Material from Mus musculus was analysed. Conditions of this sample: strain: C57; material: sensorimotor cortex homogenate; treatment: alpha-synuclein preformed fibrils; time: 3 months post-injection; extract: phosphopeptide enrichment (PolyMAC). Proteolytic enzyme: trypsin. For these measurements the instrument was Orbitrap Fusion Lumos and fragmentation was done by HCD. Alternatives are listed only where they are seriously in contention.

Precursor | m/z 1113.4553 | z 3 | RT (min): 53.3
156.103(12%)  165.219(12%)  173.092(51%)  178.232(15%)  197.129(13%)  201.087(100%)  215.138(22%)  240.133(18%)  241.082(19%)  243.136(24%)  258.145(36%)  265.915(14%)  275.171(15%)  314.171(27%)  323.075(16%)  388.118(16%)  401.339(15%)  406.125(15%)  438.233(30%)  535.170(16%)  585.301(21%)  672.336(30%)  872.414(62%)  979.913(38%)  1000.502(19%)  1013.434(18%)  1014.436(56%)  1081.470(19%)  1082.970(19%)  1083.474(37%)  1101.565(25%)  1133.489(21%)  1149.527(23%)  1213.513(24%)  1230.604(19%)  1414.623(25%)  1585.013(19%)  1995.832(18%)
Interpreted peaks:
- 275.171: y2
- 438.233: y3
- 585.301: y4
- 672.336: y5
- 872.414: y7
- 1000.502: y8
- 1101.565: y9
- 1230.604: y10
- 201.087: b2
- 314.171: b3
- 1213.513: b10
- 258.145: y2-NH3
- 1014.436: y17-H3PO4 2+
- 1082.970: y18-H3PO4 2+
- 173.092: a2
- 388.118: int(EEM[+15.9949]-H2O)
- 406.125: int(EEM[+15.9949])
- 535.170: int(EEM[+15.9949]E)
- 1083.474: y18-H3PO4 2+ isotope
Top hit: AELEEM[+15.9949]EEVHPS[+79.9663]DEEEEETKAESFYQK
Assignment confidence: very likely, 90%
Runners-up: -
Elemental formula: C137H205N32O61PS; Calculated monoisotopic mass: 3337.3381 Da; Intensity explained: 63%; Taxon: Mus musculus; Measured neutral mass: 3337.344 Da; Residues the ladder does not order: A1-E2, E4-H10, P11-E17, A21-E22, Q26-K27